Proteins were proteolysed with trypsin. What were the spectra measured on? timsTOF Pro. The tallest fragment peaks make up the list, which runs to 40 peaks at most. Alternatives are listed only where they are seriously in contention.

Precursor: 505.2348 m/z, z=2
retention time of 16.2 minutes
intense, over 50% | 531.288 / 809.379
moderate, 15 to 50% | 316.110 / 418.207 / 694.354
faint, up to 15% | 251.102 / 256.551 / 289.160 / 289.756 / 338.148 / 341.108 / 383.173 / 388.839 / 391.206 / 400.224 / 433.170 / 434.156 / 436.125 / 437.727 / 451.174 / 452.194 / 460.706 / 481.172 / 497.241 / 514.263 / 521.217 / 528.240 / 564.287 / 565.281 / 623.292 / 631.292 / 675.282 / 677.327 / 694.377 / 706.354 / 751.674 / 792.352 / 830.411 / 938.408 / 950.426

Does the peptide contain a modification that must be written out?
None.

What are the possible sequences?
#1 AEDYLENR [99%]

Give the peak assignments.
y6 at 809.379 | y4 at 531.288 | y3 at 418.207 | y5 at 694.354 | b3 at 316.110 | y5-NH3 at 677.327 | y7-H2O++ at 460.706 | y4-NH3 at 514.263 | y7 at 938.408 | y2 at 289.160 | y6-NH3 at 792.352

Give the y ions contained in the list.
y2, y3, y4, y5, y6 and y7.